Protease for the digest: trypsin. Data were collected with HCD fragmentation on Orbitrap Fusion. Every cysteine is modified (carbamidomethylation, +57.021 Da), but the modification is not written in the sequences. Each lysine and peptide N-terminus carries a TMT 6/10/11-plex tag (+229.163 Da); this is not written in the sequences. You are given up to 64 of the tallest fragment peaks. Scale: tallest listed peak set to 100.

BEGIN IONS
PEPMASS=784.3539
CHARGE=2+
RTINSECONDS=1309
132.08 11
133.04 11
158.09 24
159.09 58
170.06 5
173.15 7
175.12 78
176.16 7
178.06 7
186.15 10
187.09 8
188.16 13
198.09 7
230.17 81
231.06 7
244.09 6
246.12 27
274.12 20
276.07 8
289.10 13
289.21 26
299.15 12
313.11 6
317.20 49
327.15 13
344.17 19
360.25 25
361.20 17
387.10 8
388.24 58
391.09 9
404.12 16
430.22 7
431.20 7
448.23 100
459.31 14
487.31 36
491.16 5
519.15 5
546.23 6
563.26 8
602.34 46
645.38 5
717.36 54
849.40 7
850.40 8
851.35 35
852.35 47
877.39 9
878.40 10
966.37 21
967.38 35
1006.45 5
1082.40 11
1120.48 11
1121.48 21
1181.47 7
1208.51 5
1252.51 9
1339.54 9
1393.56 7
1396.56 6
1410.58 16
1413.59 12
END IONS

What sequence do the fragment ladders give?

Precursor record: m/z 784.3539 | charge 2+ | neutral mass 1566.693 Da.

y ladder, starting at 19.018 for water plus a proton, read from the C-terminus:
y1 175.12: +156.10 = R
y2 361.20: +186.08 = W
y3 448.23: +87.03 = S
y4 563.26: +115.03 = D
y6 851.35: +288.09 = a gap that fits C(+57.02) + Q (order open)
y7 966.37: +115.02 = D
Interval from the last y ion to the full peptide (MH+): 601.33 = tentatively W + W, after taking off the terminal +229.16

b series, N-terminal end first, starting from the mass of a proton (1.007):
b1 317.20: +316.19 = S with the terminal +229.16
b2 388.24: +71.04 = A
b3 487.31: +99.07 = V
b4 602.34: +115.03 = D
b5 717.36: +115.02 = D
b6 877.39: +160.03 = C(+57.02)
b8 1120.48: +243.09 = a gap that fits D + Q, or E + N, or G + W (order open)
Last b ion to MH+ minus water: 429.21 = a gap that this step does not resolve

From b 877.39, y 563.26 and the neutral mass: 128.06 = Q

Spectrum assigned to SAVDDCQDSWR (calc. 1566.694 Da).

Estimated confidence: very strong, 99%
Interpreted peaks:
y1 175.12
y2 361.20
y3 448.23
y4 563.26
y6 851.35
y7 966.37
b1 317.20
b2 388.24
b3 487.31
b4 602.34
b5 717.36
b6 877.39
b8 1120.48
y1-NH3 158.09
y2-NH3 344.17
y3-H2O 430.22
y3-NH3 431.20
y4-NH3 546.23
a1 289.21
a2 360.25
a3 459.31
a6 849.40
internal DD 231.06
internal QD 244.09
internal SW-CO 246.12
internal SW 274.12
internal DC 276.07
internal CQ 289.10
internal DDC 391.09
internal DCQ 404.12
internal CQDS 491.16
internal DDCQ 519.15
imm. C(cam) 133.04
imm. W 159.09
intact tag 230.17
b6 isotope 878.40